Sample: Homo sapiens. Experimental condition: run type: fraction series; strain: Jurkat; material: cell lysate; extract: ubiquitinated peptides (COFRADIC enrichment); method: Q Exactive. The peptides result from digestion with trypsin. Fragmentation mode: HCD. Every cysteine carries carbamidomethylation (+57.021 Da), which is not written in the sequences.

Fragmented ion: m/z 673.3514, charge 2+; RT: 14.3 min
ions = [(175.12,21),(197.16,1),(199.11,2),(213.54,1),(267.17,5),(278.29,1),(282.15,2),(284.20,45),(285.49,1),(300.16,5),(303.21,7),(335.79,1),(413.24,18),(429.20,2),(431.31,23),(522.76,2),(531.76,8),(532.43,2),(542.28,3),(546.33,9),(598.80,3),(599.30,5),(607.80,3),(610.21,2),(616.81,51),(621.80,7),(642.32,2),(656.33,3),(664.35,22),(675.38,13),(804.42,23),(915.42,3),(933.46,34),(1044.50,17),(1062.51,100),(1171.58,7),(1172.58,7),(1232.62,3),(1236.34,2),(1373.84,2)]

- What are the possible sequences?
  LK(ac)EEEEDKKR, probability 0.95

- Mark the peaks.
  175.12 [y1 +R] | 303.21 [y2 +K] | 431.31 [y3 +K] | 546.33 [y4 +D] | 675.38 [y5 +E] | 804.42 [y6 +E] | 933.46 [y7 +E] | 1062.51 [y8 +E] | 531.76 [y8++] | 1232.62 [y9 +K(ac)] | 616.81 [y9++] | 284.20 [b2 +LK(ac)] | 413.24 [b3 +E] | 1171.58 [b9] | 1044.50 [y8-H2O] | 607.80 [y9-H2O++] | 267.17 [b2-NH3] | 664.35 [precursor-H2O++] | 282.15 [internal K(ac)E-H2O] | 300.16 [internal K(ac)E] | 429.20 [internal K(ac)EE] | 1172.58 [b9 13C]

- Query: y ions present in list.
  y1, y2, y3, y4, y5, y6, y7, y8 and y9.

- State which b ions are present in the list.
  b2, b3 and b9.